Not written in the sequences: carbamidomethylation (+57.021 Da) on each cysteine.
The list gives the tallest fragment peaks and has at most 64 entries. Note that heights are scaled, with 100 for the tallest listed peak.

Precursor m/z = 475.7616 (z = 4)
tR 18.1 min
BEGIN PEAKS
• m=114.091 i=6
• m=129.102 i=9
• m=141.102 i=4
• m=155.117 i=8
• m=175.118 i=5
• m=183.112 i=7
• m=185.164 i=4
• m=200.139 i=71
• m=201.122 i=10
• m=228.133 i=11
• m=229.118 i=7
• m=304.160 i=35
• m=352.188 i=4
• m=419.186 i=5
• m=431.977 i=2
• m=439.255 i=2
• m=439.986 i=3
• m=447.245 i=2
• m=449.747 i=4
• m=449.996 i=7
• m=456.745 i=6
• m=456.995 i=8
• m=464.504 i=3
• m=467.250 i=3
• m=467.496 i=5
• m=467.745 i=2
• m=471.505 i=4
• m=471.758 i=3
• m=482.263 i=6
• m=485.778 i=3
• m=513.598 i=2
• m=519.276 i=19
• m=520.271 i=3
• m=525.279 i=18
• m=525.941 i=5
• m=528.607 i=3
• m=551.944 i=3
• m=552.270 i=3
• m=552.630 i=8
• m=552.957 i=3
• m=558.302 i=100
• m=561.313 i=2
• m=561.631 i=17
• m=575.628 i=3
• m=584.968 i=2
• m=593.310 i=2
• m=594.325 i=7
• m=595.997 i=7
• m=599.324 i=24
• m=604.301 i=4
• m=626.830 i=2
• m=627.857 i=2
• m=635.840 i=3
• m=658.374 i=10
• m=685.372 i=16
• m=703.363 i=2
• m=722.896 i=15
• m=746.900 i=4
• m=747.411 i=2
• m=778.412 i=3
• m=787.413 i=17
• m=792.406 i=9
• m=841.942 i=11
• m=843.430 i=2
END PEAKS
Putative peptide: NIVEEKKRAEVGKDER
How sure: high
Modified residues: none
Calculated mass: 1899.0174 Da
Intensity explained: 63%
From protein: Band 4.1-like protein 2 (EPB41L2, O43491)
Taxon: Homo sapiens
Measured neutral mass: 1899.017 Da
Identified fragments: 175.118 = y1, 304.160 = y2, 419.186 = y3, 604.301 = y5, 703.363 = y6, 352.188 = y6²⁺, 594.325 = y10²⁺, 658.374 = y11²⁺, 439.255 = y11³⁺, 722.896 = y12²⁺, 482.263 = y12³⁺, 787.413 = y13²⁺, 525.279 = y13³⁺, 558.302 = y14³⁺, 595.997 = y15³⁺, 228.133 = b2, 599.324 = b10²⁺, 778.412 = y13-H2O²⁺, 200.139 = a2, 471.505 = p-NH3⁴⁺, 201.122 = VE-CO internal, 229.118 = VE internal, 471.758 = p-NH3⁴⁺ 13C

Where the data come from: The analysed material came from Homo sapiens. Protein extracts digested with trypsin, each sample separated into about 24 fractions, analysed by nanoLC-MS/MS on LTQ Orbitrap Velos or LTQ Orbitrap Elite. Method used for fragmentation: HCD.